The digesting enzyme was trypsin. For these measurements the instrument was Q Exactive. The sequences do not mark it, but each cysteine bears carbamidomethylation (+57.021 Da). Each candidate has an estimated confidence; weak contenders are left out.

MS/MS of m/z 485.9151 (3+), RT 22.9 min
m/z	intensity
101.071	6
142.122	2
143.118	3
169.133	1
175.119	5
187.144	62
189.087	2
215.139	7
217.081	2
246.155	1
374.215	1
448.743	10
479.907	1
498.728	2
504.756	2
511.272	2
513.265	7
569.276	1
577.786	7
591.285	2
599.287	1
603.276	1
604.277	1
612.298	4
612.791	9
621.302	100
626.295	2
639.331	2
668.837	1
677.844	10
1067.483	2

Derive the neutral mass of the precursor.
In daltons, 1454.723, from (m/z − 1.00728) × 3.

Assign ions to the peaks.
175.119  y1
246.155  y2
374.215  y3
511.272  y4
639.331  y5
448.743  y7²⁺
513.265  y8²⁺
577.786  y9²⁺
621.302  y10²⁺
677.844  y11²⁺
215.139  b2
504.756  y8-NH3²⁺
569.276  y9-NH3²⁺
612.298  y10-H2O²⁺
612.791  y10-NH3²⁺
668.837  y11-H2O²⁺
187.144  a2
479.907  precursor-H2O³⁺
189.087  int. SE-CO
217.081  int. SE
101.071  Imm-Q

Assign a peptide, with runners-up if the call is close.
{"TLSEETRQHQAR": "99%"}

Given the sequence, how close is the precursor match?
The m/z calculates to 485.9148, so the error is +0.6 ppm.

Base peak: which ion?
The annotation at m/z 621.302 is y10²⁺, which stands for the last 10 residues (SEETRQHQAR), charge 2+.